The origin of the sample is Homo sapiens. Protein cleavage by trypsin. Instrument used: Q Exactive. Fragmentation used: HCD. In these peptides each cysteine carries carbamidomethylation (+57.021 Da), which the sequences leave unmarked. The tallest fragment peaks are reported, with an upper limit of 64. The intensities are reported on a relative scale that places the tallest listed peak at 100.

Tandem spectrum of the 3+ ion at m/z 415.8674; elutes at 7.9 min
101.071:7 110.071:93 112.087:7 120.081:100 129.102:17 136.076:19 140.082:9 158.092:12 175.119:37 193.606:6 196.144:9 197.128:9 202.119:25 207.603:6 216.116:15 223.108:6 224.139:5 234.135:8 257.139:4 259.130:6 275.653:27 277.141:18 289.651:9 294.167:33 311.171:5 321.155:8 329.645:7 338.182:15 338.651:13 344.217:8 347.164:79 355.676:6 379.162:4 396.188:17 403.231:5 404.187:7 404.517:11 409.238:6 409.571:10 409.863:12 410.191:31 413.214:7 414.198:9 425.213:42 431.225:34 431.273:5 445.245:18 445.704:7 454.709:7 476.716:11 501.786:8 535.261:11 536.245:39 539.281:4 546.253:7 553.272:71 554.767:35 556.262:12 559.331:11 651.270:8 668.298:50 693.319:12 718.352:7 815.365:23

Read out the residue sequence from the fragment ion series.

Precursor m/z 415.8674 at 3+ works out to 1244.580 Da neutral mass.

y series read C-terminus first; origin at water plus a proton (19.018):
y1 175.119: +156.101 = R
y2 338.182: +163.063 = Y
y3 425.213: +87.031 = S
y4 553.272: +128.059 = Q
y5 668.298: +115.026 = D
y6 815.365: +147.067 = F
Remaining mass between the last y ion and MH+: 430.22 = an unread stretch

Reading from the N-terminal end, the b series starts at a proton (1.007):
b2 294.167: +293.160 = a gap, perhaps H + R
b3 431.225: +137.058 = H
b5 693.319: +262.094 = a gap, perhaps D + F, or M + M

That gives [293.160 Da]HFDQSYR; these steps do not settle the rest.

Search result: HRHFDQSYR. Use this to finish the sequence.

293.160 = HR (calculated 293.160)
Total: 1244.580 Da calculated, 1244.580 Da from the precursor.

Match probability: 99%
Labelled peaks:
Imm-Q 101.07
Imm-H 110.07
Imm-R-NH3 112.09
Imm-F 120.08
Imm-Y 136.08
y1-NH3 158.09
y1 175.12
b3-NH3++ 207.60
b3++ 216.12
y4++ 277.14
b4++ 289.65
b2 294.17
y2-NH3 321.16
y2 338.18
b5-NH3++ 338.65
b5++ 347.16
QSY internal 379.16
a3 403.23
p-H2O+++ 409.86
p-NH3+++ 410.19
b3-H2O 413.21
b3-NH3 414.20
y3 425.21
b3 431.23
b7-H2O++ 445.70
b7++ 454.71
y7++ 476.72
y4-H2O 535.26
b8++ 536.25
y8-NH3++ 546.25
y4 553.27
y8++ 554.77
RHFD internal 556.26
y5-NH3 651.27
y5 668.30
b5 693.32
y6 815.37